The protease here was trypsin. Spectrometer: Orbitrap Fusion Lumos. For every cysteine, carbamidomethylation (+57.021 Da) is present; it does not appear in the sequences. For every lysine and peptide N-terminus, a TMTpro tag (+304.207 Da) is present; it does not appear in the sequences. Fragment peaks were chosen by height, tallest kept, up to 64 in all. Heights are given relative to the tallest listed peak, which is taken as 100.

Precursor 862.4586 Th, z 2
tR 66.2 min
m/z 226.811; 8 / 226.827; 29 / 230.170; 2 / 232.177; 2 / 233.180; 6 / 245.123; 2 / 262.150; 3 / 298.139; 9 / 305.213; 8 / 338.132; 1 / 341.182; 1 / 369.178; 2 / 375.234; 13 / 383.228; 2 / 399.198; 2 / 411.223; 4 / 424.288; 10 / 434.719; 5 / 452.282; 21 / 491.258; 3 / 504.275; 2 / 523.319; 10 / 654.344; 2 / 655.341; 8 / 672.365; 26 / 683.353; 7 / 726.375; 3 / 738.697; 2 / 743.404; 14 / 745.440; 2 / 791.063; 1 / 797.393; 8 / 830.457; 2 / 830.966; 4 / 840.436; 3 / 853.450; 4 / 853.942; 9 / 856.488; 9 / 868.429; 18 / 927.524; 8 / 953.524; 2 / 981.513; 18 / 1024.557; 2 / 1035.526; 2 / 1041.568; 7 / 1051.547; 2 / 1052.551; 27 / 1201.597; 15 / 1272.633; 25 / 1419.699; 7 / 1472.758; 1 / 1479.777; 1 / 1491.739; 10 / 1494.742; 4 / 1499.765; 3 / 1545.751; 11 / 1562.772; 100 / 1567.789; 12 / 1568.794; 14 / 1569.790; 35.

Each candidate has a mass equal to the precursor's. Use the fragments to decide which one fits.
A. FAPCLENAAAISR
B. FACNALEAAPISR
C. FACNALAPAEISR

Option C. For the b and y ions, the match counts are 6 for A, 14 for B and 17 for C.

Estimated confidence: 0.99
Fragment ions:
ion	m/z
y_2	262.150
y_3	375.234
y_4	504.275
y_6	672.365
y_7	743.404
y_8	856.488
y_9	927.524
y_10	1041.568
y_11	1201.597
y_12	1272.633
b_1	452.282
b_2	523.319
b_3	683.353
b_4	797.393
b_5	868.429
b_6	981.513
b_7	1052.551
y_2-NH3	245.123
y_6-NH3	655.341
y_7-NH3	726.375
b_7-NH3	1035.526
a_1	424.288
a_5	840.436
a_6	953.524
a_7	1024.557
p-H2O++	853.450
p-NH3++	853.942
int(PAE)	298.139
int(APAE)	369.178
int(PAEI)	411.223
tag ion	305.213